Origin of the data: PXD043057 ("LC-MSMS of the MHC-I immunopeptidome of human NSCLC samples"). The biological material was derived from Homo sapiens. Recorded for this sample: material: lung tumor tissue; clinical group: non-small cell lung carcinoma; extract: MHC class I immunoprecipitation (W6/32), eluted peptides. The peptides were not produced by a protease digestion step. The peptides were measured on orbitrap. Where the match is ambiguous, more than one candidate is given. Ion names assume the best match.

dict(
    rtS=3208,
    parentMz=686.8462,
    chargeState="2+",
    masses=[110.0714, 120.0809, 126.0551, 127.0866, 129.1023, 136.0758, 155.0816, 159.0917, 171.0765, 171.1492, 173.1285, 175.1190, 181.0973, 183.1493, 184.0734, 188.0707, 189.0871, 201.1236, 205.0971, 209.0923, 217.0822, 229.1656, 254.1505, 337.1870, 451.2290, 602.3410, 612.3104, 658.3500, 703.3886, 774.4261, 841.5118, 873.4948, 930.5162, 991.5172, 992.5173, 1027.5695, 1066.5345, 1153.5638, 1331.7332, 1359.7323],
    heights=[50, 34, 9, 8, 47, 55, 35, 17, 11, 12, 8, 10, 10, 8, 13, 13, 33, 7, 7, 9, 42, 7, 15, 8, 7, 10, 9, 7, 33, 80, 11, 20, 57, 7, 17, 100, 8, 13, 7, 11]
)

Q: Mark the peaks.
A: internal PG-28 127.09; internal PG 155.08; immonium W 159.09; a2 189.09; y1 205.10; b2 217.08; internal PGV 254.15; y4 602.34; y5 703.39; y6 774.43; y7 873.49; y8 930.52; y9 1027.57

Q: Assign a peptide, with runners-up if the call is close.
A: SEEPGVATQRLW
Probability correct: 99%

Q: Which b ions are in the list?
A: b2.